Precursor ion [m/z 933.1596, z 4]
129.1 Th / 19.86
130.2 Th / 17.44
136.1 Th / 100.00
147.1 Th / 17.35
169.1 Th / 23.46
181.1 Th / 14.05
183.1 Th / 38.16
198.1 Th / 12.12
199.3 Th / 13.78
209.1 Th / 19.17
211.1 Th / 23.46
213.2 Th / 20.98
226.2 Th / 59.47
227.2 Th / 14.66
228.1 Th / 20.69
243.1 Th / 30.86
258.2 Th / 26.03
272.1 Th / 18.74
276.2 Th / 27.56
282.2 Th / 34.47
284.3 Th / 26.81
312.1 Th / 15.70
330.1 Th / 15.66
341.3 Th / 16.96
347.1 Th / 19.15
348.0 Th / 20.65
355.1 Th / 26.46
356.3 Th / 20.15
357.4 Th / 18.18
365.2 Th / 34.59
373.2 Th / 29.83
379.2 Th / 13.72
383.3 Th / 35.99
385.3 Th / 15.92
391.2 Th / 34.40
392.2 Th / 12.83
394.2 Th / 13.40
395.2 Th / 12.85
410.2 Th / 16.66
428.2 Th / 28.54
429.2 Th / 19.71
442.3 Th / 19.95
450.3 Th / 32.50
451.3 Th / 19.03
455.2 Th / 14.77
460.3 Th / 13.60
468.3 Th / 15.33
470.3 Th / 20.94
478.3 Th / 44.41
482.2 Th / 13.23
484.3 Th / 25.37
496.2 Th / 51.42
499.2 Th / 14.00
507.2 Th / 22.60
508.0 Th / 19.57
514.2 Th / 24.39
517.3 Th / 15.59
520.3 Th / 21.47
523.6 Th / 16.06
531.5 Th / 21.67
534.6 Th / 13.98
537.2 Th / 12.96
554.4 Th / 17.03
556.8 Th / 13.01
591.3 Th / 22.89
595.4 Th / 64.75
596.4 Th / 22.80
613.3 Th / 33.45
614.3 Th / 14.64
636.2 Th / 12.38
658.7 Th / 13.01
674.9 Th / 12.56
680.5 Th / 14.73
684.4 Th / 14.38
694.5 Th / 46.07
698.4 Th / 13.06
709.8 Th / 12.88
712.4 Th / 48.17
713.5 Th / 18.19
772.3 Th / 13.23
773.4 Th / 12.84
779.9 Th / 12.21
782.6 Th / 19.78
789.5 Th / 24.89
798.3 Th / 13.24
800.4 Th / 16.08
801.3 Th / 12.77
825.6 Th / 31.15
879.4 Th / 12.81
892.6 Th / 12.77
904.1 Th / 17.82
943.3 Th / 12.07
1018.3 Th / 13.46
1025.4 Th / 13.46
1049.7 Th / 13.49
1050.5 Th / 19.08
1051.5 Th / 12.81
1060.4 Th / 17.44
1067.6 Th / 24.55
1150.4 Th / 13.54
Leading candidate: EPSSLVVINQPAPIAPQFSGPGEASSS[Phospho]DS[Phospho]EAEDEK 55%; alternatively EPSSLVVINQPAPIAPQFSGPGEAS[Phospho]SSDS[Phospho]EAEDEK 20%; alternatively EPSSLVVINQPAPIAPQFSGPGEASS[Phospho]SDS[Phospho]EAEDEK 10%; alternatively EPSSLVVINQPAPIAPQFSGPGEAS[Phospho]S[Phospho]SDSEAEDEK 5%
Protein match: Calcium-binding and coiled-coil domain-containing protein 1 (Calcoco1, Q8CGU1); Location: 569-603; Organism: Mus musculus; Precursor neutral mass: 3728.609 Da
Ions assigned for the first candidate: 147.1 y1 | 276.2 y2 | 391.2 y3 | 520.3 y4 | 591.3 y5 | 514.2 b5 | 613.3 b6 | 712.4 b7 | 825.6 b8 | 1067.6 b10 | 129.1 y1-H2O | 209.1 b2-H2O | 496.2 b5-H2O | 595.4 b6-H2O | 684.4 a7 | 373.2 y3-H2O or a4 | 392.2 y3 isotope | 596.4 b6-H2O isotope | 614.3 b6 isotope | 713.5 b7 isotope

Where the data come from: The sample analysed here came from Mus musculus. The instrument was Orbitrap Fusion Lumos. Expect fragment mass errors of up to 0.5 m/z.